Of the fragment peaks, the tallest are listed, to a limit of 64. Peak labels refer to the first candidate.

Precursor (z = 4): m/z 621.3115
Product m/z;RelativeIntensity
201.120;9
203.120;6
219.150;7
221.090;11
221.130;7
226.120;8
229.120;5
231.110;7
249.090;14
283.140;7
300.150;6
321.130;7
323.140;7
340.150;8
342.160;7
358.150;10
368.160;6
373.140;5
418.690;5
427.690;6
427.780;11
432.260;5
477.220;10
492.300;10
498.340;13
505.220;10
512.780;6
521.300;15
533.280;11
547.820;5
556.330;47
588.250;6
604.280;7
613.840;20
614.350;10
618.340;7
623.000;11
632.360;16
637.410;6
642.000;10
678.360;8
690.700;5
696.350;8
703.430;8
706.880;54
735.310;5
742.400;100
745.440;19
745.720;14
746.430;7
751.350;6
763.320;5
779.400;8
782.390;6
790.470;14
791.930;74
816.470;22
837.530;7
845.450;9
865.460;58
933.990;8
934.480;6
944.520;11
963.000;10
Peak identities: 221.090 a2, 249.090 b2, 358.150 int(YGH), 368.160 a3, 427.780 y7^2+, 492.300 y8^2+, 498.340 y4, 505.220 int(FYGH), 547.820 y9-NH3^2+, 556.330 y9^2+, 613.840 y10^2+, 623.000 y16^3+, 637.410 y5-NH3, 642.000 y17^3+, 678.360 y11^2+, 696.350 y18^3+, 706.880 y12^2+, 742.400 y13^2+, 791.930 y14^2+, 837.530 y7-NH3, 865.460 y15^2+, 933.990 y16^2+
ID: M[Oxidation]TFYGHFVAGEDQESIRPLIR
Estimated confidence: 0.99
Other contenders: none
PTMs: oxidation on M1
Elemental formula: C111H168N30O33S
Theoretical neutral mass: 2481.2111 Da
Error: +2.3 ppm
Backbone bonds with an ion: 14 of 20
From protein: Proline dehydrogenase (Prodh, F1MAR6)
Protein positions: 137-157
Residues whose order the peaks leave open: M1-T2, S15-R17, P18-R21

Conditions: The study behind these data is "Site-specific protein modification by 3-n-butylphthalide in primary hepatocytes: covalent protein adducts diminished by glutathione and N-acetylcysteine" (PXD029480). The biological material was derived from Rattus norvegicus. The proteins had been digested by trypsin. Measurements were performed with Q Exactive HF-X as the instrument.